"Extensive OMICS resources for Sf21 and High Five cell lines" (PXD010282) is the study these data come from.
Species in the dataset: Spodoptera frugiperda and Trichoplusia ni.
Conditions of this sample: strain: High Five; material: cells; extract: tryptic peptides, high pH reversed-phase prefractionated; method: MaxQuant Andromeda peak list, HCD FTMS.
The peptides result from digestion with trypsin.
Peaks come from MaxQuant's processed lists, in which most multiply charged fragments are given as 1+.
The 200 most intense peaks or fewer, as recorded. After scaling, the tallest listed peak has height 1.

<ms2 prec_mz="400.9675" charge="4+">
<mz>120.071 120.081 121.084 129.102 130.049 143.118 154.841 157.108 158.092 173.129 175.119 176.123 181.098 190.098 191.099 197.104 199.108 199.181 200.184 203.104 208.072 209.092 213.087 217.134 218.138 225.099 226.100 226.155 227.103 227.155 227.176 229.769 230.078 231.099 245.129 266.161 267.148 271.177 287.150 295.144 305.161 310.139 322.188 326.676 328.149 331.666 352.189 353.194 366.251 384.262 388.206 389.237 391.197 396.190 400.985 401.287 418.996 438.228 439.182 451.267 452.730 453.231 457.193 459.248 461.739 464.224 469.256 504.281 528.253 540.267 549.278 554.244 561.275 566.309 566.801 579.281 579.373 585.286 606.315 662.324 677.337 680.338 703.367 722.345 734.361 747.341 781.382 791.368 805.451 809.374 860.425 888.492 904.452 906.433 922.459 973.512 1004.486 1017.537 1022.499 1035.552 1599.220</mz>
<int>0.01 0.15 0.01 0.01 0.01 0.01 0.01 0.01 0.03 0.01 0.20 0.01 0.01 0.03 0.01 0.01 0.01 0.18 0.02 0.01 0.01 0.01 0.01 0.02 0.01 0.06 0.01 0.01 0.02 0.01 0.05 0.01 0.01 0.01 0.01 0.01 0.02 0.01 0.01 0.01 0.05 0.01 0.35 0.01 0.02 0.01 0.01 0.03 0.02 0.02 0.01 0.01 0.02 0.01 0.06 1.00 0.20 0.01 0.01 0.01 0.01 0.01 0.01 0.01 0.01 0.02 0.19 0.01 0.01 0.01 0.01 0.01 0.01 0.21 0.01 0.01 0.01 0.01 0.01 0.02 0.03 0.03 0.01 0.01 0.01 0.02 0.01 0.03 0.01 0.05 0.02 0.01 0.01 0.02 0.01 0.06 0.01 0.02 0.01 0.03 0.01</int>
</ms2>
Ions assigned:
y2: 322.188
y4: 566.309
y1: 175.119
y3: 469.256
a2: 199.181
immonium F: 120.081
int SH: 225.099
y2-NH3: 305.161
b2: 227.176
y1-NH3: 158.092
int SHK: 353.194
y5-H2O: 677.337
b9: 1035.552
b9-H2O: 1017.537
a2 13C: 200.184
b4-H2O(2+): 217.134
int PE: 227.103
int FF-CO: 267.148
int PET: 328.149
int PETE: 457.193
b8-H2O: 888.492
y8: 1022.499
int HK: 266.161
int PF: 245.129
immonium F 13C: 121.084
y4-NH3: 549.278
int PET-H2O: 310.139
y8-H2O: 1004.486
int ET: 231.099
int PE-CO: 199.108
b10(2+): 566.801
int FF: 295.144
b4: 451.267
int SH-CO: 197.104
b7: 805.451
int ET-H2O: 213.087
y1 13C: 176.123
int SH 13C: 226.100
int PETEP: 554.244
int ET-CO: 203.104
int PE-H2O: 209.092
int KP: 226.155
y1-H2O: 157.108
Candidate sequences:
- LISHKPETEPFFR (confidence 99%)
Calculated mass: 1599.8409 Da
Precursor mass error: -0.0 ppm
Explained intensity: 50%
Source protein: Ubiquitin carboxyl-terminal hydrolase 7 (LOC113492018, A0A7E5V9X9)
Residues: 157-169
Protein's organism: Trichoplusia ni
Precursor neutral mass: 1599.841 Da